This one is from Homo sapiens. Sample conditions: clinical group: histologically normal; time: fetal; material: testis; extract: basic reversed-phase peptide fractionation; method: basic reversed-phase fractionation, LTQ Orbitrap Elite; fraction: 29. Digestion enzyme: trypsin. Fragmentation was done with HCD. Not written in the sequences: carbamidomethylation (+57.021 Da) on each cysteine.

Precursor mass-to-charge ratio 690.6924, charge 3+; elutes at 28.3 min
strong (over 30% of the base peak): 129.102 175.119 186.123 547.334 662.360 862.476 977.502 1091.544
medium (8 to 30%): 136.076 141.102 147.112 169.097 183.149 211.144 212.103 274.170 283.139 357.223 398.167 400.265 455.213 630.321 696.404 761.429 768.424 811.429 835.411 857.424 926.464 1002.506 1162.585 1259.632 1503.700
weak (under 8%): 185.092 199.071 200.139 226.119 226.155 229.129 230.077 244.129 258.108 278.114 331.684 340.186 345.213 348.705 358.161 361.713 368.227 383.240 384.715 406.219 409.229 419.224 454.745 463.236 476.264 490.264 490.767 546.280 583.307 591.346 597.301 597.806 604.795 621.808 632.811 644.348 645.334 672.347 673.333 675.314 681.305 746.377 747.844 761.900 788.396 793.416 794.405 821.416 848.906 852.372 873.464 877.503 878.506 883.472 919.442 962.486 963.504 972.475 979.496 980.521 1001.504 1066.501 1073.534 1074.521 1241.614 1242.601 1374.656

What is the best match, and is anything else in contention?
(+43.01)-GKKPIEDPANDTVDFPKR
Conf.: 0.99
Other possibilities: none in contention

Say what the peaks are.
{"internal-PA-CO": 141.102, "internal-PA": 169.097, "y(1)": 175.119, "internal-PI-CO": 183.149, "internal-PI": 211.144, "b(2)-NH3": 212.103, "internal-KP": 226.155, "b(2)": 229.129, "internal-ND": 230.077, "y(4)^2": 274.170, "internal-PAN": 283.139, "y(5)^2": 331.684, "internal-PIE": 340.186, "b(6)^2": 348.705, "b(3)": 357.223, "internal-IED": 358.161, "y(3)-NH3": 383.240, "internal-DPAN": 398.167, "y(3)": 400.265, "b(7)^2": 406.219, "b(8)^2": 454.745, "internal-PIED": 455.213, "b(9)^2": 490.264, "y(9)^2": 546.280, "y(4)": 547.334, "b(11)^2": 604.795, "y(11)-NH3^2": 621.808, "y(11)^2": 630.321, "y(5)-H2O": 644.348, "y(5)-NH3": 645.334, "y(5)": 662.360, "b(6)": 696.404, "y(6)": 761.429, "b(7)-H2O": 793.416, "b(7)-NH3": 794.405, "b(7)": 811.429, "y(15)-NH3^2": 848.906, "y(15)^2": 857.424, "y(7)": 862.476, "b(9)-NH3": 962.486, "y(8)": 977.502, "y(9)-H2O": 1073.534, "y(9)-NH3": 1074.521, "y(9)": 1091.544, "y(10)": 1162.585, "y(11)-H2O": 1241.614, "y(11)-NH3": 1242.601, "y(11)": 1259.632, "y(12)": 1374.656, "y(13)": 1503.700}

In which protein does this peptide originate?
Catenin delta-1 (CTNND1, O60716), residues 632 to 649.

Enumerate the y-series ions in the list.
y1, y3, y4, y5, y6, y7, y8, y9, y10, y11, y12, y13 and y15.